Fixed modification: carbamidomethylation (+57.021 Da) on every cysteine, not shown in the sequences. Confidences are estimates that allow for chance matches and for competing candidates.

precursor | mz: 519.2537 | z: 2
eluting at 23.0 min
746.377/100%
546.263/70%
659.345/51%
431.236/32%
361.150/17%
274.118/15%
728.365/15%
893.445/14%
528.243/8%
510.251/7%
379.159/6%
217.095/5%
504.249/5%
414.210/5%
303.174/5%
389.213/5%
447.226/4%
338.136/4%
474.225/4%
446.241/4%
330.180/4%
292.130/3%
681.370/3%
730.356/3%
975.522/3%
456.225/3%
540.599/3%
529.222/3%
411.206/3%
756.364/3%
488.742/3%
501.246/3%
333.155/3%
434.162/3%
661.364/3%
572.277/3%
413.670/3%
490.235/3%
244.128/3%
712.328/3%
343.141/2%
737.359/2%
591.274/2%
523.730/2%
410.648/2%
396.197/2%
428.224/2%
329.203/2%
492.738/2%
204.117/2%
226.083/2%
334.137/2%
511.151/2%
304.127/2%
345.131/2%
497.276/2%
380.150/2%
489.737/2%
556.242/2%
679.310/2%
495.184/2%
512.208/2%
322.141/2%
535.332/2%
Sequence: GSFSIDQQR
Est. probability: 0.99
Modified residues: none; Elemental formula: C43H68N14O16; Monoisotopic mass: 1036.4938 Da; Bond coverage: 6 of 8; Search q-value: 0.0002; Protein match: Zinc metalloprotease (CCNA_02914, A0A0H3CAA6); Protein positions: 447-455; Neutral mass: 1036.493 Da
Peak identities:
ion	m/z
b3-H2O	274.118
b3	292.130
y2	303.174
int(SFS-H2O)	304.127
int(SFS)	322.141
y5++	330.180
b4-H2O	361.150
b4	379.159
y3-NH3	414.210
y3	431.236
y7++	447.226
precursor-H2O++	510.251
y4-H2O	528.243
y4	546.263
y5	659.345
y6-H2O	728.365
y6	746.377
y7	893.445

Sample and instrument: organism=Caulobacter vibrioides NA1000. Sample conditions: strain: NA1000; material: whole cells. Digestion: trypsin. MS/MS acquired on timsTOF Pro.